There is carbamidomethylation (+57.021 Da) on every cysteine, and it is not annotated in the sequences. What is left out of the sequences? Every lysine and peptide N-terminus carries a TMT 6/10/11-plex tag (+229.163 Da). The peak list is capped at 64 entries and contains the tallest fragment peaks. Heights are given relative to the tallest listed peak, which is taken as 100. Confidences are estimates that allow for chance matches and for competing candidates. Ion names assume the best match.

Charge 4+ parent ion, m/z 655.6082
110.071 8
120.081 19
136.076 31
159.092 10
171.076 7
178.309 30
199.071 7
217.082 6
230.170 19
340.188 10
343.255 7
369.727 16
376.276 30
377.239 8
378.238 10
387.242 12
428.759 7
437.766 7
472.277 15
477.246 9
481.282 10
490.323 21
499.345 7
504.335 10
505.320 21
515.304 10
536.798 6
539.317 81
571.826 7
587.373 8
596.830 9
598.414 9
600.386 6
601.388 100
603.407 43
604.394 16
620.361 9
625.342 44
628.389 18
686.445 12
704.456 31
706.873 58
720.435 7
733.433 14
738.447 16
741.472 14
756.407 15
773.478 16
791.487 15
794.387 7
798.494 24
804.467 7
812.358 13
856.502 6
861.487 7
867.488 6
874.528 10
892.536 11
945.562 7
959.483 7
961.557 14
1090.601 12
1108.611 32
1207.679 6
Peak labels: 376.276: y1 +K | 504.335: y2 +Q | 601.388: y3 +P | 738.447: y4 +H | 369.727: y4++ | 867.488: y5 +E | 539.317: y7++ +PL | 596.830: y8++ +D | 625.342: y9++ +G | 706.873: y10++ +Y | 756.407: y11++ +V | 377.239: b1 +F | 490.323: b2 +L | 603.407: b3 +L | 704.456: b4 +T | 791.487: b5 +S | 892.536: b6 +T | 1108.611: b8 +SE | 1207.679: b9 +V | 720.435: y4-H2O | 686.445: b4-H2O | 773.478: b5-H2O | 874.528: b6-H2O | 961.557: b7-H2O | 1090.601: b8-H2O | 199.071: internal SE-H2O | 217.082: internal SE | 340.188: internal PLE | 477.246: internal PLEH | 110.071: imm H | 120.081: imm F | 136.076: imm Y | 230.170: whole tag
Rank 1: FLLTSTSEVYGDPLEHPQK 0.99
Molecular formula: C114[13C]8H189N25[15N]2O36
Precursor mass error: +1.5 ppm
Bonds covered: 16 of 18
Precursor neutral mass: 2618.404 Da
Residues whose order the peaks leave open: S7-E8, P13-L14

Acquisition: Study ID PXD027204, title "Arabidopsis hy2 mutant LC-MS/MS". Organism of origin: Arabidopsis thaliana. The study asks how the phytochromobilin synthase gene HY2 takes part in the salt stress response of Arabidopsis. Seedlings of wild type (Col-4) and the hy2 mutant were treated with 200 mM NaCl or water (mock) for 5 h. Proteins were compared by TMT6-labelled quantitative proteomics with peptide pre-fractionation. Sample conditions: strain: Col-4; material: seedlings; genotype: wild type; medium: half-strength Murashige and Skoog, 1% sucrose, agar; fraction: 5. Digestion: trypsin. The instrument was Orbitrap Fusion Lumos, and the fragmentation method was HCD.